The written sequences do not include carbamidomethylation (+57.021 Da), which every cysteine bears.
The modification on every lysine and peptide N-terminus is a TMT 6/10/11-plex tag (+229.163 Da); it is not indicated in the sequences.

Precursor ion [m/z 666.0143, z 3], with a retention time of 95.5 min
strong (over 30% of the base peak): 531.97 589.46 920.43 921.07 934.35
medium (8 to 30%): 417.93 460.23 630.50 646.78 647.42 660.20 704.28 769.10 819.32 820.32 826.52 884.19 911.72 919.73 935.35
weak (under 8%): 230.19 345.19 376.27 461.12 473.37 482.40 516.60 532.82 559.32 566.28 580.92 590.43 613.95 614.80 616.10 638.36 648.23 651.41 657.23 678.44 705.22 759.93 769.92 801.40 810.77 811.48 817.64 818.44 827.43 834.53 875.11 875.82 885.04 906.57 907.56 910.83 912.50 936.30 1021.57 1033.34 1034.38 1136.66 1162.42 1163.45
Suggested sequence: DDEDDDVETKK
Confidence in the match: 0.99
Calculated mass: 1995.0253 Da
Matched intensity: 57%
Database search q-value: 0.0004
Neutral mass: 1995.021 Da
Termini: one end was not made by the enzyme
Peak assignments: 531.97 (y5²⁺); 589.46 (y6²⁺); 934.35 (b6); 769.10 (y9²⁺); 417.93 (y3²⁺); 819.32 (b5); 935.35 (b6 M+1); 704.28 (b4); 646.78 (y7²⁺); 460.23 (b2); 660.20 (parent-H2O³⁺); 826.52 (y10²⁺); 820.32 (b5 M+1); 376.27 (y1); 705.22 (b4 M+1); 345.19 (b1); 482.40 (y4²⁺); 1162.42 (b8); 834.53 (y3); 1163.45 (b8 M+1); 759.93 (y9-H2O²⁺); 461.12 (b2 M+1); 1033.34 (b7); 1034.38 (b7 M+1)

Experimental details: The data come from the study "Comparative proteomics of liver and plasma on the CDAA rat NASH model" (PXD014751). Sample from Rattus norvegicus. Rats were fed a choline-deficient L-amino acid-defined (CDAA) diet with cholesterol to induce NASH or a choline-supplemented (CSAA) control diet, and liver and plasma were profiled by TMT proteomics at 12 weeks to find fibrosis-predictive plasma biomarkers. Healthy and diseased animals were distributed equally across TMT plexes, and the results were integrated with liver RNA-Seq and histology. Experimental condition: strain: Han Wistar (RjHan:WI); time: 12 weeks on diet; diet: CDAA and CSAA animals mixed in one TMT plex. Digestion of the proteins employed trypsin. Measured on Orbitrap Fusion Lumos (CID). Fragment tolerance: 0.5 m/z.